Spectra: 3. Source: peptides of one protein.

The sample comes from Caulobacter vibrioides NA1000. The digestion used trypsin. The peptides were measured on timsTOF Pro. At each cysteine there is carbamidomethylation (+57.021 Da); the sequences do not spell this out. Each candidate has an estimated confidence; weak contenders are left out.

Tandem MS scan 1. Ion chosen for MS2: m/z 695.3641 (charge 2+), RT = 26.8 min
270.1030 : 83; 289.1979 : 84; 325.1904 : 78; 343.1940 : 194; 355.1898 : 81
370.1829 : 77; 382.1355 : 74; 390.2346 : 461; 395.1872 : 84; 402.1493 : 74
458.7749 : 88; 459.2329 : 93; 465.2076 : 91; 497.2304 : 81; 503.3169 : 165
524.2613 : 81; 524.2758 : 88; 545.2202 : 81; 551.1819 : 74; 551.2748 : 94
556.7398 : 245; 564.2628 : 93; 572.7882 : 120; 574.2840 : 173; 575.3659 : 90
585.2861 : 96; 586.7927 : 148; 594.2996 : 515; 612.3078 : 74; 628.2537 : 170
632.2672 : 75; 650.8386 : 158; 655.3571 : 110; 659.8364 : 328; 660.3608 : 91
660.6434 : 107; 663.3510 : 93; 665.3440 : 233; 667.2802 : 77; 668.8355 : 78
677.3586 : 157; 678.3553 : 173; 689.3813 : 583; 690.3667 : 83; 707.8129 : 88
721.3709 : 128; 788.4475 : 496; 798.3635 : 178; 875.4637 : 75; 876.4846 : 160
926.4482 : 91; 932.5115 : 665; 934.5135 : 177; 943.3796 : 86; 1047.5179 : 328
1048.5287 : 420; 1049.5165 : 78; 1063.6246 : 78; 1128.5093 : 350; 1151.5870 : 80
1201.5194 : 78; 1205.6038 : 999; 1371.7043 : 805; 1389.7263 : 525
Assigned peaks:
  325.1904 b4-H2O
  343.1940 b4
  390.2346 y4
  497.2304 b6-H2O
  503.3169 y5
  524.2758 y11^2+
  594.2996 y13-H2O^2+
  650.8386 y14-H2O^2+
  659.8364 y14^2+
  689.3813 y7
  788.4475 y8
  798.3635 b9-H2O
  932.5115 y10
  1047.5179 y11
  1048.5287 y11 iso1
  1205.6038 y13
  1389.7263 precursor
First choice: ALGTDGSVDAITAAK
ID confidence: 0.99

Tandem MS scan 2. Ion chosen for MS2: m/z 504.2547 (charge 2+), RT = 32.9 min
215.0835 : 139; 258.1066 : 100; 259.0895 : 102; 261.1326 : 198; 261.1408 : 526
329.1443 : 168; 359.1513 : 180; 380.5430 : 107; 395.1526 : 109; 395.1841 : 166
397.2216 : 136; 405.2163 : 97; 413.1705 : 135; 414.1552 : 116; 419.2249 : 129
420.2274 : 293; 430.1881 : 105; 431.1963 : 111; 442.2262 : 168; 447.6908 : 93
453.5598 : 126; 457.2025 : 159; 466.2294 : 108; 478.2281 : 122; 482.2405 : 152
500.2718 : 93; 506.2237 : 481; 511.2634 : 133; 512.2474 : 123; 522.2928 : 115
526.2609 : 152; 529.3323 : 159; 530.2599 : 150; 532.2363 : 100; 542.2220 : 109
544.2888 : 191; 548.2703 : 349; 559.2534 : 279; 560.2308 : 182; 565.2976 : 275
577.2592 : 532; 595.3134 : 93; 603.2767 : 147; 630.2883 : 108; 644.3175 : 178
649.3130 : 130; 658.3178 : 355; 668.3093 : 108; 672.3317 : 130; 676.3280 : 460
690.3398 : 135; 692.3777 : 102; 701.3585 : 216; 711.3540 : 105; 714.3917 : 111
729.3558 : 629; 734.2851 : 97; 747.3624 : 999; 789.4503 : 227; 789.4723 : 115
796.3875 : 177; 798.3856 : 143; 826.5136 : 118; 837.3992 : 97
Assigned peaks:
  261.1408 y2
  329.1443 int. EQA
  419.2249 b4
  442.2262 y4-H2O
  506.2237 int. FTEQ
  530.2599 b5-H2O
  548.2703 b5
  658.3178 b6-H2O
  672.3317 y6-H2O
  676.3280 b6
  690.3398 y6
  729.3558 b7-H2O
  747.3624 b7
  837.3992 y7
First choice: AVFTEQALE
ID confidence: 0.99

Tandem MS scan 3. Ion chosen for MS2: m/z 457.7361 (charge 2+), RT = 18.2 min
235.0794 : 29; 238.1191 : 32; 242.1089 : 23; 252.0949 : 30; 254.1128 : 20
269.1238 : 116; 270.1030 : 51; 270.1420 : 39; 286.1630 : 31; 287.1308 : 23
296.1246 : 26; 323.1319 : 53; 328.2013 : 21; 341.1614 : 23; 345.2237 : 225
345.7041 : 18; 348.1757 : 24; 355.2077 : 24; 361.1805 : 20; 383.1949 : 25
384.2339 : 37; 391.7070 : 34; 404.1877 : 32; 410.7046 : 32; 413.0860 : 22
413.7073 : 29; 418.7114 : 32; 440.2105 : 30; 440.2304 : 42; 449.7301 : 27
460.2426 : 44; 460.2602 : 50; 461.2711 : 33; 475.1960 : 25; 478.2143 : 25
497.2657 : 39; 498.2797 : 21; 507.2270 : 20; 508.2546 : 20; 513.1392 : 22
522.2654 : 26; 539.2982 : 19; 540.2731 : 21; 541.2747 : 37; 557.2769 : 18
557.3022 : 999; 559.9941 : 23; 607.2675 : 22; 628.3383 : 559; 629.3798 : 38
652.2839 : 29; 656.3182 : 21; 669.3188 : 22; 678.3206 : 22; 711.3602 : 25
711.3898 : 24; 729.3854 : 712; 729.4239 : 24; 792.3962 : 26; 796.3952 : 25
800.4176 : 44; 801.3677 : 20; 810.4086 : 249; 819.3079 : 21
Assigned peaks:
  269.1238 b3-H2O
  270.1420 int. TAP
  287.1308 b3
  328.2013 y3-NH3
  345.2237 y3
  391.7070 y8-H2O^2+
  539.2982 y5-H2O
  540.2731 y5-NH3
  557.3022 y5
  628.3383 y6
  729.3854 y7
  800.4176 y8
First choice: NATAPDLGR
ID confidence: 0.99

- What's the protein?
  Elongation factor Ts (tsf, B8GWS2).

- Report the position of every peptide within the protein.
  ALGTDGSVDAITAAK (104-118), NATAPDLGR (161-169), AVFTEQALE (219-227).

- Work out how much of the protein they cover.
  covered=33; length=312 residues; coverage=11%